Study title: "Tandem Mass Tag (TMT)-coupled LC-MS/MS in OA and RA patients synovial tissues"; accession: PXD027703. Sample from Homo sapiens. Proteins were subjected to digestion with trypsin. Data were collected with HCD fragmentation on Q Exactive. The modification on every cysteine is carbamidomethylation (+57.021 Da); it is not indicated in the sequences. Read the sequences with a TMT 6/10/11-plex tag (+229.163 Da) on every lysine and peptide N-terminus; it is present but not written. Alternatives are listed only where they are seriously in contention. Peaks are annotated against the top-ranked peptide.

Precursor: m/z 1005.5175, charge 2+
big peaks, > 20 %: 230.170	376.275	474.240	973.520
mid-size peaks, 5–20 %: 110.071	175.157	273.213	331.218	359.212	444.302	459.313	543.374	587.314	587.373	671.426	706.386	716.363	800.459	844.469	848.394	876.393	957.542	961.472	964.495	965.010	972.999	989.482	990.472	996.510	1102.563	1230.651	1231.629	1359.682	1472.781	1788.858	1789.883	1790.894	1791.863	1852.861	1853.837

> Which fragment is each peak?
230.17,intact tag
331.22,a1
359.21,b1
376.28,y1
459.31,y2-CH4SO
474.24,b2
587.31,b3
587.37,y3-CH4SO
716.36,b4
844.47,y5-CH4SO
876.39,b5
973.52,p-CH4SO(2+)
989.48,b6
996.51,p-H2O(2+)
1102.56,b7
1359.68,b9

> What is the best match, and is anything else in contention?
EDLECLIQEQM[Oxidation]K (prob. 0.99)

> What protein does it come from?
Gamma-adducin (ADD3, Q9UEY8), residues 69 to 80.

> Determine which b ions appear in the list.
b1, b2, b3, b4, b5, b6, b7 and b9.